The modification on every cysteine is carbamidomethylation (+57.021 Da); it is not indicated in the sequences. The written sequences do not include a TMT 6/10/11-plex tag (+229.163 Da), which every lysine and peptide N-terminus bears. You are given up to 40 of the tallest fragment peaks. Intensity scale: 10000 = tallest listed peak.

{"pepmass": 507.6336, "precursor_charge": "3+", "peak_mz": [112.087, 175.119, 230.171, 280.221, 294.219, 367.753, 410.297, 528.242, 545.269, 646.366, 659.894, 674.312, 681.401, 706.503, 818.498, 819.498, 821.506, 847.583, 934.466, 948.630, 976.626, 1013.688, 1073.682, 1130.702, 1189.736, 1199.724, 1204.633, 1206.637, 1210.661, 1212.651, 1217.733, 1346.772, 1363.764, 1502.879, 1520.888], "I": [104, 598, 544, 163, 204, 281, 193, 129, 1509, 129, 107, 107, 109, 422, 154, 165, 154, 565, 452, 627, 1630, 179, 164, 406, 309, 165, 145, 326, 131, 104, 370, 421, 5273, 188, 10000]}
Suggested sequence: KFLQ(+0.98)PGSQ(+0.98)R
ID confidence: 0.99
Elemental formula: C63[13C]8H115N15[15N]2O19 | Theoretical neutral mass: 1519.8764 Da | Precursor mass error: +1.7 ppm | Bond coverage: 8 of 8 | Neutral mass: 1519.879 Da | Order not fixed by the main ion series: none
Marked peaks:
175.119 → y1
545.269 → y5
674.312 → y6
934.466 → y8
294.219 → b1^2
367.753 → b2^2
847.583 → b3
976.626 → b4
1073.682 → b5
1130.702 → b6
1217.733 → b7
1346.772 → b8
528.242 → y5-NH3
1199.724 → b7-H2O
706.503 → a2
948.630 → a4
1189.736 → a7
1520.888 → prec
112.087 → R-NH3 immonium
230.171 → intact tag

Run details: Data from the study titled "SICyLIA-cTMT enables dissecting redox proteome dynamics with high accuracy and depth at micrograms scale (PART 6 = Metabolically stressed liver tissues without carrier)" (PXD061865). The sample material stems from Mus musculus. Experimental condition: strain: C57BL/6J background; material: liver; tmt channels: wild type and ob/ob mouse livers. For digestion, trypsin was used. Measurements were performed with Orbitrap Fusion Lumos as the instrument. Charge deconvolution was applied to those fragments whose charge was readable.